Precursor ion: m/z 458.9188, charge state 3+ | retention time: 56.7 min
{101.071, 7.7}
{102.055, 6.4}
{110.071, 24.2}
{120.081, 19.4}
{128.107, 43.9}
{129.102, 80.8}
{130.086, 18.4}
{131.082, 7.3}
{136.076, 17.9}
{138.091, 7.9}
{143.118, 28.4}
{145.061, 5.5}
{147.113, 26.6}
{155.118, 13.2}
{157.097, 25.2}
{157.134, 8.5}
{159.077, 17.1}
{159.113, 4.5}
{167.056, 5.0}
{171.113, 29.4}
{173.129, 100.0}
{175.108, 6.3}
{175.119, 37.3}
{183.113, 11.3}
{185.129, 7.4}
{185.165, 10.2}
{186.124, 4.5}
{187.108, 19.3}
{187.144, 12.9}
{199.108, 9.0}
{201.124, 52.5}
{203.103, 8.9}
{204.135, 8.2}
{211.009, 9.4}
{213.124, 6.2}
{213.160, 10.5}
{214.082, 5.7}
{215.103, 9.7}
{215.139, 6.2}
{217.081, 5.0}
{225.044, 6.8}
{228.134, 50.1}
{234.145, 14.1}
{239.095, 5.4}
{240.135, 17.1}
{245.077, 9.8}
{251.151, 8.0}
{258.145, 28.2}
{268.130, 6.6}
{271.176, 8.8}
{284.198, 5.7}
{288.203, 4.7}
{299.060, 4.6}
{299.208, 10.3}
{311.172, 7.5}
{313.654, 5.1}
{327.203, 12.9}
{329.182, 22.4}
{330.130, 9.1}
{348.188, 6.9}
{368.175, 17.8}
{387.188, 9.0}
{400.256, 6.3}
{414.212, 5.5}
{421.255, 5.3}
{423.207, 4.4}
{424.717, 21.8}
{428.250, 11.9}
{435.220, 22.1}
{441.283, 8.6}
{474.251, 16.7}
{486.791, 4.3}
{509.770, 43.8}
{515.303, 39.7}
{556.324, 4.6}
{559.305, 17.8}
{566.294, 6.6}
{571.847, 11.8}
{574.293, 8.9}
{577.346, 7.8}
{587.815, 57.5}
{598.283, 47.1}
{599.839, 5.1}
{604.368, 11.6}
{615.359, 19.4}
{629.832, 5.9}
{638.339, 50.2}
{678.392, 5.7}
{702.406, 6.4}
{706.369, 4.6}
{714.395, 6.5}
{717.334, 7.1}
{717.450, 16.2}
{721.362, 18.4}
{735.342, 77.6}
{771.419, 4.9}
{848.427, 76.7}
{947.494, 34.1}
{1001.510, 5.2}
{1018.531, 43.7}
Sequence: VTGVGILHYSNSK
Reliability: 0.99
PTMs: none | Formula: C61H99N17O19 | Intensity explained: 59% | Backbone bonds with an ion: 11 of 12 | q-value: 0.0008 | Observed mass: 1373.735 Da | Order not fixed by the main ion series: G5-I6
Fragment annotation:
ion	m/z
imm H	110.07
y1-H2O	129.10
y1-NH3	130.09
int(TG-CO)	131.08
imm Y	136.08
int(GI-CO)	143.12
y1	147.11
int(GV)	157.10
int(TG)	159.08
int(GI)	171.11
a2	173.13
b2-H2O	183.11
b2	201.12
y2	234.15
b3-H2O	240.14
int(LH)	251.15
b3	258.15
int(GIL)	284.20
int(GVGI)	327.20
y3	348.19
y6(2+)	368.18
int(LHY)	414.21
int(GILH)	421.26
y7(2+)	424.72
y4	435.22
y9(2+)	509.77
y10(2+)	559.31
y11(2+)	587.82
y5	598.28
y12(2+)	638.34
y6-H2O	717.33
y6	735.34
y7	848.43
y9-NH3	1001.51
y9	1018.53

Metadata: The sample: organism: Phelipanche ramosa; material: seeds. Digest: trypsin. Instrument: Orbitrap Exploris 240; fragmentation: HCD.